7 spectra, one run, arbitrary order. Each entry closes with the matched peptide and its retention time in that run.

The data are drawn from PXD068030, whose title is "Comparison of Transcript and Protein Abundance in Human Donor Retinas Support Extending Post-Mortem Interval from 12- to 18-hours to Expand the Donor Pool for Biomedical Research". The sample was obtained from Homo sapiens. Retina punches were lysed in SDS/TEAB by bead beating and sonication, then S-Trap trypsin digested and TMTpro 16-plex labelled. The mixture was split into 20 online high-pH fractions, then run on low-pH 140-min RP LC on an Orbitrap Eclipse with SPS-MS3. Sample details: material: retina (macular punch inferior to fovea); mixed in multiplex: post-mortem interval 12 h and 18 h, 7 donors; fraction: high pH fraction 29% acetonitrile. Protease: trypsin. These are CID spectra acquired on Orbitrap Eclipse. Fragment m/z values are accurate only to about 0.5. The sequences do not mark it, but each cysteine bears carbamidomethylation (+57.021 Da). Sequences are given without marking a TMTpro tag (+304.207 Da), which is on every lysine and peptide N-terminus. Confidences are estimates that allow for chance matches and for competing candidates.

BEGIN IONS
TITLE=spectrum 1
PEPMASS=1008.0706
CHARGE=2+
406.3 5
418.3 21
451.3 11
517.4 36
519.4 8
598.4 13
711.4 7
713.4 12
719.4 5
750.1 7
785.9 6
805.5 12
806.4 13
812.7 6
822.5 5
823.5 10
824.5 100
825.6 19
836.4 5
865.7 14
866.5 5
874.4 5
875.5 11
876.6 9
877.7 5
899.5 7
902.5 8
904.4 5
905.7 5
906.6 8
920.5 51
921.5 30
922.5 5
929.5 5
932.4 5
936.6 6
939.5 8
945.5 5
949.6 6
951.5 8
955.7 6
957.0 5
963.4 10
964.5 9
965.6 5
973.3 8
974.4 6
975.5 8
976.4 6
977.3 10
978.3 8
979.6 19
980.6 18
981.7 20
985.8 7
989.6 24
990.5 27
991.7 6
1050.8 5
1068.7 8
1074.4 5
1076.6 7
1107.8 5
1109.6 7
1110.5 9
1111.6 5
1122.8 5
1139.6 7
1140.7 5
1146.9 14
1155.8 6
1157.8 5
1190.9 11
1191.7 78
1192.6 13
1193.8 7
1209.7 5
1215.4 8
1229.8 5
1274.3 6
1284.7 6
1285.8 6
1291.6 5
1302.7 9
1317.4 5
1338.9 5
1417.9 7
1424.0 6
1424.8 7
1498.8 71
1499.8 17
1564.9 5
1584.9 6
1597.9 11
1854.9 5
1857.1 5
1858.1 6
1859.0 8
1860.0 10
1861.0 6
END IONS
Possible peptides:
* LVPVSFEDPEFK (prob. 0.99)
Fragment annotation: 451.3 -> y1; 598.4 -> y2; 824.5 -> y4; 939.5 -> y5; 1068.7 -> y6; 1302.7 -> y8; 1498.8 -> y10; 750.1 -> y10++; 1597.9 -> y11; 418.3 -> b1; 517.4 -> b2; 713.4 -> b4; 1076.6 -> b7; 1191.7 -> b8; 1417.9 -> b10; 1564.9 -> b11; 806.4 -> y4-H2O; 1284.7 -> y8-H2O; 929.5 -> b6-H2O; 825.6 -> y4 iso1; 1192.6 -> b8 iso1; 1499.8 -> y10 iso1
Recorded at 82.7 min

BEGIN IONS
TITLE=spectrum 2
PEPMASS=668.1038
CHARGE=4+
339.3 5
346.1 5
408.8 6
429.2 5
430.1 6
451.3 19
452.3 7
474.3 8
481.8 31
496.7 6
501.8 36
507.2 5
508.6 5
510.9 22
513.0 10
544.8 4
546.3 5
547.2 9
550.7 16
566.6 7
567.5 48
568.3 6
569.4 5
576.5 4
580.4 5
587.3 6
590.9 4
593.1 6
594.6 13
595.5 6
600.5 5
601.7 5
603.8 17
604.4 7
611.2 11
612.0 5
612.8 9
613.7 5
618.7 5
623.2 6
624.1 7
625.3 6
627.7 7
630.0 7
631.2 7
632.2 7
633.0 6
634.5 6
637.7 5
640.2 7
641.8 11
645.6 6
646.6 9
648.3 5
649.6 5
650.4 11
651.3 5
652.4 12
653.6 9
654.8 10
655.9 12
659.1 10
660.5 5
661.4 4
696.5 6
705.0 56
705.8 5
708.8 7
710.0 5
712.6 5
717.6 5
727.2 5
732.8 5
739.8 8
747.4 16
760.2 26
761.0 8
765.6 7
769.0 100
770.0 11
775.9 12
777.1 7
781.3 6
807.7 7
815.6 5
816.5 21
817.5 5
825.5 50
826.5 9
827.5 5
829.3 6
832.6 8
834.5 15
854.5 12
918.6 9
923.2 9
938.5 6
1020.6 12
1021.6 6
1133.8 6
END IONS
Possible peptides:
* ELLSSWLQSDDEPEKER (prob. 0.99)
Fragment annotation: 481.8 -> y5++; 603.8 -> y7++; 705.0 -> y9++; 769.0 -> y10++; 513.0 -> y10+++; 825.5 -> y11++; 918.6 -> y12++; 612.8 -> y12+++; 641.8 -> y13+++; 547.2 -> b2; 660.5 -> b3; 747.4 -> b4; 834.5 -> b5; 1020.6 -> b6; 1133.8 -> b7; 567.5 -> b7++; 854.5 -> b12++; 652.4 -> y8-H2O++; 816.5 -> b5-H2O or y11-H2O++; 1021.6 -> b6 iso1
Recorded at 72.4 min

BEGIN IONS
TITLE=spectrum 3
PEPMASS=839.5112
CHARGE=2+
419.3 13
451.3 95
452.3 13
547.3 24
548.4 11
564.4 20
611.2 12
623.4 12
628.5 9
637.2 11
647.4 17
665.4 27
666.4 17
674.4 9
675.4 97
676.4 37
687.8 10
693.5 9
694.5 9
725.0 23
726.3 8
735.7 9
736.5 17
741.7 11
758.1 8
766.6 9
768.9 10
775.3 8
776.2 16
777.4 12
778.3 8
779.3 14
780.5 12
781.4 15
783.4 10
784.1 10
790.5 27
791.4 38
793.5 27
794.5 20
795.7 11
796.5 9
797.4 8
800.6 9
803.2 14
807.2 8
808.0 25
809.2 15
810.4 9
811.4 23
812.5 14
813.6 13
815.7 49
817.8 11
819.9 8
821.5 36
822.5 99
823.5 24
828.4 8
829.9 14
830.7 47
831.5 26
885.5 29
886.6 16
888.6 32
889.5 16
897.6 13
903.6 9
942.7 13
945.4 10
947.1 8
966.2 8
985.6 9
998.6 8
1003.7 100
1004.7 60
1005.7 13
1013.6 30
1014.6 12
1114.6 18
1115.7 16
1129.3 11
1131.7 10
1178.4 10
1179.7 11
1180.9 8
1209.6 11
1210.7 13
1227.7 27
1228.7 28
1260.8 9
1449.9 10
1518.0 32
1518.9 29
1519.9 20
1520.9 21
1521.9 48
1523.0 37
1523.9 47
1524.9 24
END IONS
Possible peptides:
* NQQPLGATIK (prob. 0.99)
Fragment annotation: 451.3 -> y1; 564.4 -> y2; 665.4 -> y3; 736.5 -> y4; 793.5 -> y5; 1003.7 -> y7; 1131.7 -> y8; 419.3 -> b1; 547.3 -> b2; 675.4 -> b3; 885.5 -> b5; 1013.6 -> b7; 1114.6 -> b8; 1227.7 -> b9; 1210.7 -> b9-NH3; 647.4 -> a3; 830.7 -> p-H2O++; 452.3 -> y1 iso1; 548.4 -> b2 iso1; 676.4 -> b3 iso1; 886.6 -> b5 iso1; 1004.7 -> y7 iso1; 1014.6 -> b7 iso1
Recorded at 45.1 min

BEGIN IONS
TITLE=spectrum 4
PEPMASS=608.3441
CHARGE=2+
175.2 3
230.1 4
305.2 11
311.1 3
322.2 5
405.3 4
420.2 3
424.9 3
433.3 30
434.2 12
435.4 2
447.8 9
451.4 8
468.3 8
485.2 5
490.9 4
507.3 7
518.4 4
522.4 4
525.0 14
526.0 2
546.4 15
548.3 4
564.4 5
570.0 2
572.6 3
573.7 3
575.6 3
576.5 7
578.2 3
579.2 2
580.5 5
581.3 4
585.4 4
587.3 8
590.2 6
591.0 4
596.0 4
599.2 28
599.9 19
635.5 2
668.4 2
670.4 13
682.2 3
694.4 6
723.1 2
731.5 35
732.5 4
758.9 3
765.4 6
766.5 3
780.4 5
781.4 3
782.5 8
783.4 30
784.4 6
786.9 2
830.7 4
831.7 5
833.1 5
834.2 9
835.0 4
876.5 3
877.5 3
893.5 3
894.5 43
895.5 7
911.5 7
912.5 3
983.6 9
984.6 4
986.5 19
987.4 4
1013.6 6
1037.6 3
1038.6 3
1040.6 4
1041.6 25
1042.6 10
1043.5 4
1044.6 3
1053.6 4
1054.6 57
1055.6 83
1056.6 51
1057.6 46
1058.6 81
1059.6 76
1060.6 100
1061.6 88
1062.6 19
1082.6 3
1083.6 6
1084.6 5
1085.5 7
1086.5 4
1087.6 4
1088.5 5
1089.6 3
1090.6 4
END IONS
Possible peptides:
* QLGQYFR (prob. 0.90)
Fragment annotation: 175.2 -> y1; 322.2 -> y2; 485.2 -> y3; 670.4 -> y5; 783.4 -> y6; 433.3 -> b1; 546.4 -> b2; 731.5 -> b4; 894.5 -> b5; 1041.6 -> b6; 305.2 -> y2-NH3; 468.3 -> y3-NH3; 585.4 -> b3-H2O; 876.5 -> b5-H2O; 877.5 -> b5-NH3; 405.3 -> a1; 518.4 -> a2; 599.2 -> p-H2O++; 434.2 -> b1 iso1; 732.5 -> b4 iso1; 784.4 -> y6 iso1; 895.5 -> b5 iso1; 1042.6 -> b6 iso1
Recorded at 51.3 min

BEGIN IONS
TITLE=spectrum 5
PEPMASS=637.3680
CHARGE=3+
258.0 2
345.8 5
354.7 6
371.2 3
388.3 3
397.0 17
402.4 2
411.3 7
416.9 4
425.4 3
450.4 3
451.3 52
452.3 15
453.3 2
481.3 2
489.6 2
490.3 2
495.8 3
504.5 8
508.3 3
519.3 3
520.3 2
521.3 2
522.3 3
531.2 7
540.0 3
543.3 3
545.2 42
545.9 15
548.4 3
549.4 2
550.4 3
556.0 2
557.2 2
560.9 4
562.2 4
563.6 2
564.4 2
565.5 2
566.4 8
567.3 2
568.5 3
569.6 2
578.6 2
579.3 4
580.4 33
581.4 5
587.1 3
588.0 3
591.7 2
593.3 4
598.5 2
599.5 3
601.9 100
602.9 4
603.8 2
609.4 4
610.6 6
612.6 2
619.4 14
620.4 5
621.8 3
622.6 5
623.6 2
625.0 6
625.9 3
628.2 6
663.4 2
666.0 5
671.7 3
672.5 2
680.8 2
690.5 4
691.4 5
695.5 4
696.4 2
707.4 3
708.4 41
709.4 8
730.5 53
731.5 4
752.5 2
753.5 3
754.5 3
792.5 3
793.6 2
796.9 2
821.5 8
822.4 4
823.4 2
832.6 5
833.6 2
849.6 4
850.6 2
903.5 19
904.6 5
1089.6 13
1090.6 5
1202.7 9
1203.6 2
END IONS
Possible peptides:
* VDLAEAWIQEK (prob. 0.99)
Fragment annotation: 451.3 -> y1; 580.4 -> y2; 708.4 -> y3; 821.5 -> y4; 519.3 -> b2; 903.5 -> b6; 1089.6 -> b7; 545.2 -> b7++; 1202.7 -> b8; 601.9 -> b8++; 730.5 -> b10++; 691.4 -> y3-NH3; 581.4 -> y2 iso1; 709.4 -> y3 iso1; 822.4 -> y4 iso1; 904.6 -> b6 iso1; 1090.6 -> b7 iso1; 1203.6 -> b8 iso1
Recorded at 82.4 min

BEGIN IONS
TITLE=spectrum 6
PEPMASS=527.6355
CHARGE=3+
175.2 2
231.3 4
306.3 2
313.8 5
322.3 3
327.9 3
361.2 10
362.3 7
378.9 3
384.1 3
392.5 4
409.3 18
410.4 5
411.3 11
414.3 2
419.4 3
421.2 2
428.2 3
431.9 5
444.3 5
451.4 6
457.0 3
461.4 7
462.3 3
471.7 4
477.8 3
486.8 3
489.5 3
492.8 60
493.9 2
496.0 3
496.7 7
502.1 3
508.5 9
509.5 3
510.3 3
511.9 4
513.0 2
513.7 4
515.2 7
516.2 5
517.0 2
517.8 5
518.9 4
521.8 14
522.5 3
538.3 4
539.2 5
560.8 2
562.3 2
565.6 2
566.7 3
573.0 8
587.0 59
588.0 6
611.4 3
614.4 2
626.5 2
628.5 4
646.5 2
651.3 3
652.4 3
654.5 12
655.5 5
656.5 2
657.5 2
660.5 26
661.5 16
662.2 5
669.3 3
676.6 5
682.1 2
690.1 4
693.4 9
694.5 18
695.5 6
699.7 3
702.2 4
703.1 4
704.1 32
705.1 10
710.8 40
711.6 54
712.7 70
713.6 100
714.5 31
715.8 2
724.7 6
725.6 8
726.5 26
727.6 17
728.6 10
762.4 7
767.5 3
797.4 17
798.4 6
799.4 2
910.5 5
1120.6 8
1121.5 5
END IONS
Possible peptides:
* RPIIAGMEFSR (prob. 0.99)
Fragment annotation: 175.2 -> y1; 409.3 -> y3; 538.3 -> y4; 669.3 -> y5; 726.5 -> y6; 797.4 -> y7; 910.5 -> y8; 1120.6 -> y10; 461.4 -> b1; 587.0 -> b8++; 660.5 -> b9++; 704.1 -> b10++; 654.5 -> b3-NH3; 521.8 -> p-H2O+++; 410.4 -> y3 iso1; 462.3 -> b1 iso1; 655.5 -> b3-NH3 iso1; 798.4 -> y7 iso1; 1121.5 -> y10 iso1
Recorded at 51.7 min

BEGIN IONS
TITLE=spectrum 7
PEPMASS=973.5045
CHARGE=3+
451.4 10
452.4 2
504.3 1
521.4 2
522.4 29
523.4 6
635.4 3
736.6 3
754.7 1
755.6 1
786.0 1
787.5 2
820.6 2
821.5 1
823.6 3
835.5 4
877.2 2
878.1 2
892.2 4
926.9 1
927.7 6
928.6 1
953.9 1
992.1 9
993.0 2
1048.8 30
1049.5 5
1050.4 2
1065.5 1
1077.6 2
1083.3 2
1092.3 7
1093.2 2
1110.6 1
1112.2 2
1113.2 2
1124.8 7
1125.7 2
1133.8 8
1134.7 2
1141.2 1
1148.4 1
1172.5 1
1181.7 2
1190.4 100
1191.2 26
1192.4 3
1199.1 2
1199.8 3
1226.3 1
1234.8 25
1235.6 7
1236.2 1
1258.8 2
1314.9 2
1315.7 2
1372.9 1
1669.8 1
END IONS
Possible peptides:
* FCGDLDCPDWVLAEISTLAK (prob. 0.99)
Fragment annotation: 451.4 -> y1; 522.4 -> y2; 635.4 -> y3; 736.6 -> y4; 823.6 -> y5; 452.4 -> b1; 1172.5 -> b7; 835.5 -> b11++; 892.2 -> b12++; 927.7 -> b13++; 992.1 -> b14++; 1048.8 -> b15++; 1092.3 -> b16++; 1234.8 -> b19++; 1133.8 -> b17-H2O++; 1190.4 -> b18-H2O++; 523.4 -> y2 iso1
Recorded at 117.2 min